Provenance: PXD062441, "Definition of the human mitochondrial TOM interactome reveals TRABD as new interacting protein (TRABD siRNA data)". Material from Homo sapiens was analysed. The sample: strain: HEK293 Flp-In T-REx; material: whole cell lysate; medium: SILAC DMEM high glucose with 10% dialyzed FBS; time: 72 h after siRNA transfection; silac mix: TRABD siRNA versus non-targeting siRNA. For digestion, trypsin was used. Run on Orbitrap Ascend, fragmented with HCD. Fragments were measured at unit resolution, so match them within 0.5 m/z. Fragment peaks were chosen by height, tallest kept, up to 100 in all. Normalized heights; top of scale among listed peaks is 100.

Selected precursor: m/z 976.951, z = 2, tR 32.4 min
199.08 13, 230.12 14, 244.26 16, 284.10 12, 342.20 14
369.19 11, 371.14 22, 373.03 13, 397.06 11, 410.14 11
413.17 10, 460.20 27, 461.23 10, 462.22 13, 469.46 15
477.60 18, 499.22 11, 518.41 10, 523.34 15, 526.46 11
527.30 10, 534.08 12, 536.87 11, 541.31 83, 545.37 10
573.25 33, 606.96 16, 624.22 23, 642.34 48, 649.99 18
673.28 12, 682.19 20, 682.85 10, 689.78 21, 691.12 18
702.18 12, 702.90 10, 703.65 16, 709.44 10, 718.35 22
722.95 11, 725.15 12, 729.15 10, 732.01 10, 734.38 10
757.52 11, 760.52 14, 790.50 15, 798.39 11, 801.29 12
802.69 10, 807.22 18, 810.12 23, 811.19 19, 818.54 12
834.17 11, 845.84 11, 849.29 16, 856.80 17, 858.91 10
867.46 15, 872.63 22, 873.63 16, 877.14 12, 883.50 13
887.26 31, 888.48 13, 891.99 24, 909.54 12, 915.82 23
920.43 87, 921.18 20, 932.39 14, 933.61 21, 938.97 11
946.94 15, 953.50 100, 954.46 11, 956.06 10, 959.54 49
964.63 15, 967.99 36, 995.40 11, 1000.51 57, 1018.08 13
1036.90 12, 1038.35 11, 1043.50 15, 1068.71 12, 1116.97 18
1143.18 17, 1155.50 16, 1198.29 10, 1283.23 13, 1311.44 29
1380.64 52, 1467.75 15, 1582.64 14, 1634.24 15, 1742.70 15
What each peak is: 541.31 is y5, 642.34 is y6 +T, 757.52 is y7 +D, 953.50 is y9 +PV, 1155.50 is y11 +SD, 1380.64 is y13 +PQ, 1467.75 is y14 +S, 734.38 is y14(2+), 1582.64 is y15 +D, 1742.70 is y16 +C[+57.0215], 920.43 is y17(2+) +P, 371.14 is b3 +IPC[+57.0215], 573.25 is b5 +DS, 798.39 is b7 +PQ, 1000.51 is b9 +SD, 523.34 is y5-18, 867.46 is b8-18, 967.99 is parent-18(2+), 954.46 is y9 isotope
Suggested sequence: IPC[+57.0215]DSPQSDPVDTPTSTK[+8.0142] [0.99]
Mods: carbamidomethylation on C3 and a heavy SILAC label on K18; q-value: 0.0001; From protein: Proliferation marker protein Ki-67 (MKI67, P46013); Residues: 1249-1266; Species: Homo sapiens